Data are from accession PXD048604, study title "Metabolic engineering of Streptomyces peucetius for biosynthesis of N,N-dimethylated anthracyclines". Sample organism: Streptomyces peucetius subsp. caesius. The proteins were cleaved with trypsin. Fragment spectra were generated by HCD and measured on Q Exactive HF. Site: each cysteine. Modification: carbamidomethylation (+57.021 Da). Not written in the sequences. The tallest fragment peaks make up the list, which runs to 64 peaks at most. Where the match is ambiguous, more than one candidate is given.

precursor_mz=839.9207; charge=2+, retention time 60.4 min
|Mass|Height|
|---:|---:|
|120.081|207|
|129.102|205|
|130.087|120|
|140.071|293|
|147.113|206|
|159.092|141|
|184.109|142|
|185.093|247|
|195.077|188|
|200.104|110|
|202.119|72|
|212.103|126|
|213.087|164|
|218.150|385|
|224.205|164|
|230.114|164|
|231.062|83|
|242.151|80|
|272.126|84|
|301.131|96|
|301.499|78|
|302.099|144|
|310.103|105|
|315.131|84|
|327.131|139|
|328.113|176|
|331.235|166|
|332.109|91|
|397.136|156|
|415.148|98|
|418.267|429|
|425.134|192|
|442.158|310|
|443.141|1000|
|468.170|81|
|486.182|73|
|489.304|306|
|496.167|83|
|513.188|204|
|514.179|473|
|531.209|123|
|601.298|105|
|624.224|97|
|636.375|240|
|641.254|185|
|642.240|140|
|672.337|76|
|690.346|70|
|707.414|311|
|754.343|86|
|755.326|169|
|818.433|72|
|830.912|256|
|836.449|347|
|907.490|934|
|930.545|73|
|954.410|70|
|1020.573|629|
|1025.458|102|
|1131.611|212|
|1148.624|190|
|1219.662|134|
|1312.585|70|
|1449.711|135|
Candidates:
#1 QTDDAQLAEAFASLAK [0.99]
Monoisotopic mass: 1677.8210 Da
Error: +3.5 ppm
Bond coverage: 13 of 15
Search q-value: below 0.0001
Ion assignments: y1 (147.11) | y2 (218.15) | y3 (331.24) | y4 (418.27) | y5 (489.30) | y6 (636.38) | y7 (707.41) | y8 (836.45) | y9 (907.49) | y10 (1020.57) | y11 (1148.62) | y12 (1219.66) | y14 (1449.71) | b2 (230.11) | b5 (531.21) | y1-H2O (129.10) | y1-NH3 (130.09) | y8-H2O (818.43) | y11-NH3 (1131.61) | b2-H2O (212.10) | b2-NH3 (213.09) | b3-H2O (327.13) | b3-NH3 (328.11) | b4-H2O (442.16) | b4-NH3 (443.14) | b5-H2O (513.19) | b5-NH3 (514.18) | b6-H2O (641.25) | b6-NH3 (642.24) | b7-H2O (754.34) | b7-NH3 (755.33) | b9-H2O (954.41) | b10-H2O (1025.46) | a2 (202.12) | precursor-H2O++ (830.91) | int(AQ) (200.10) | int(DD) (231.06) | int(QL) (242.15) | int(AEA) (272.13) | int(DDA) (302.10) | int(DAQ) (315.13) | int(TDD) (332.11) | Imm-F (120.08)